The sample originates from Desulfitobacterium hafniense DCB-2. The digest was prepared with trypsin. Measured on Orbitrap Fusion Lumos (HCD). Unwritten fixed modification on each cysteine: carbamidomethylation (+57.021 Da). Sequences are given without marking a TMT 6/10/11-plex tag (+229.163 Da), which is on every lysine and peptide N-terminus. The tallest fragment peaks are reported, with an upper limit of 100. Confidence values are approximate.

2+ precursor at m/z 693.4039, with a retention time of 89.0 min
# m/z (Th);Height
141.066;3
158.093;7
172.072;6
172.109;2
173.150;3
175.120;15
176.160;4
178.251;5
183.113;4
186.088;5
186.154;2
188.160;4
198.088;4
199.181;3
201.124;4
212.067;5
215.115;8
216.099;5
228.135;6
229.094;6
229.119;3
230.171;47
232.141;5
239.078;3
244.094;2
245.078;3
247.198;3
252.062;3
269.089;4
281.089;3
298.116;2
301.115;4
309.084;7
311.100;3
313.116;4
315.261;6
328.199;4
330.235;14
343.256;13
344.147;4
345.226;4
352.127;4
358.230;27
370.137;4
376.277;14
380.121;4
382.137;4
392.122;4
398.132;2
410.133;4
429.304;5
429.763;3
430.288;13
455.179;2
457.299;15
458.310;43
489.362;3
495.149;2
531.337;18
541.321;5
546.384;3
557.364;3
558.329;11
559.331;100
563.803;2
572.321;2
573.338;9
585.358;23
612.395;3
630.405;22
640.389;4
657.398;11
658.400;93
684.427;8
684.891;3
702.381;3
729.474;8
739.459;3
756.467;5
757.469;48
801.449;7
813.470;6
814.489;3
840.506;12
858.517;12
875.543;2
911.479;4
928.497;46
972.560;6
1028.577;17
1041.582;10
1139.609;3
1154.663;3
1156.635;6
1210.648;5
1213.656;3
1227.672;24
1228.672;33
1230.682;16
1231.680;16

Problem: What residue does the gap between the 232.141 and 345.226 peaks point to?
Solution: Difference 113.085, in line with leucine or isoleucine (L/I) (residue mass 113.084).

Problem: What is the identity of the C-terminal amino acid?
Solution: R (arginine).

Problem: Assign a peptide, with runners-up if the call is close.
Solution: QVQVEDLLGR 0.99

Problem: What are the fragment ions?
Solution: 175.120 y(1); 232.141 y(2); 345.226 y(3); 458.310 y(4); 573.338 y(5); 702.381 y(6); 801.449 y(7); 1028.577 y(9); 358.230 b(1); 457.299 b(2); 585.358 b(3); 684.427 b(4); 813.470 b(5); 928.497 b(6); 1041.582 b(7); 1154.663 b(8); 158.093 y(1)-NH3; 215.115 y(2)-NH3; 328.199 y(3)-NH3; 911.479 b(6)-NH3; 330.235 a(1); 429.304 a(2); 557.364 a(3); 684.891 p-NH3^2; 344.147 internal VED; 230.171 whole tag

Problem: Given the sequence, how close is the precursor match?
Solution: The error is +4.0 ppm relative to the theoretical m/z of 693.4011.

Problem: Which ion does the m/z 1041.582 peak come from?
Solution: The ion observed at m/z 1041.582 is b(7). It represents the first 7 residues (QVQVEDL), charge 1+.